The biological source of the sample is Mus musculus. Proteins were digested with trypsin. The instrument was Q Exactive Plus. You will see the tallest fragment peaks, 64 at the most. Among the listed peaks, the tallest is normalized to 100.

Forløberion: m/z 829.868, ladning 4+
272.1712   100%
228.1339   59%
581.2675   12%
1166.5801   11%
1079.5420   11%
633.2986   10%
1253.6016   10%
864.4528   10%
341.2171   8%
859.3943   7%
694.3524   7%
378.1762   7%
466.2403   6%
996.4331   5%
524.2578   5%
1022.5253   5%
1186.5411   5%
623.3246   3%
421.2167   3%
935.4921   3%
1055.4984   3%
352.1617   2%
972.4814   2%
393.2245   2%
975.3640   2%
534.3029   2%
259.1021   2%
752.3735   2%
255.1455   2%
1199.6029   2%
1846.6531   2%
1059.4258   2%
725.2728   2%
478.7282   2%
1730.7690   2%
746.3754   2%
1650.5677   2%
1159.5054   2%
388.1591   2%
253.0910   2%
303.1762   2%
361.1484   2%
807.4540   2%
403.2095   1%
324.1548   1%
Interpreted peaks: 272.17 y2, 228.13 b2, 633.30 int(PVSHPD), 341.22 b3, 996.43 y8, 524.26 y4, 623.32 y5, 421.22 int(PVSH), 352.16 int(VHD), 752.37 y6, 255.15 y2-NH3, 1199.60 b11, 1059.43 y18++, 1159.51 y9, 253.09 int(HD), 324.15 int(PEP)
Candidates, best first: {"VQIPVSHPDPEPVSDNEDDSYDEEVHDPR": "90%"}
Mods: none
Intensity explained: 63%
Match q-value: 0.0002
Species: Mus musculus